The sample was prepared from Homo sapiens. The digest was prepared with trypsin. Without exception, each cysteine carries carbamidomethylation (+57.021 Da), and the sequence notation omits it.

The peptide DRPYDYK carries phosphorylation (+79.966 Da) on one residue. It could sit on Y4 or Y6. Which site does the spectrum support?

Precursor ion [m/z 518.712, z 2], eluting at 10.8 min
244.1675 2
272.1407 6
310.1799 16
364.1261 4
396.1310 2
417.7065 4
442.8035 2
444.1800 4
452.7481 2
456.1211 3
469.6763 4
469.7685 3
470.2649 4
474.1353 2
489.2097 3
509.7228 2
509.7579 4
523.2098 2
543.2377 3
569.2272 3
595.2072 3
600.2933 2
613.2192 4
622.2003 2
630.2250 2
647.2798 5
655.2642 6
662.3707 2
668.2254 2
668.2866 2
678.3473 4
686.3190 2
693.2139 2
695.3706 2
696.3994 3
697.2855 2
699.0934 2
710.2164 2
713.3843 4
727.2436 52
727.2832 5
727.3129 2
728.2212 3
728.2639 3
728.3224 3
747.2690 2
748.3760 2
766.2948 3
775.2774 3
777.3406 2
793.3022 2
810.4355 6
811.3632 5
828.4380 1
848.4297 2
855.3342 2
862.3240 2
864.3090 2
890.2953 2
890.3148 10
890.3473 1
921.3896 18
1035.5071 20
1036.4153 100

It is Y4, and not Y6, that fits y2 at 310.1799, b5^2+ at 364.1261 and b5 at 727.2436. Localized to Y4: DRPY(ph)DYK.

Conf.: 95%
Assignments: {"b2": 272.1407, "y2": 310.1799, "b5^2+": 364.1261, "internal-PY(ph)D": 456.1211, "y4": 668.2254, "b5-NH3": 710.2164, "b5": 727.2436, "y5-H2O": 747.2690, "b6": 890.3148, "y6": 921.3896, "p": 1036.4153}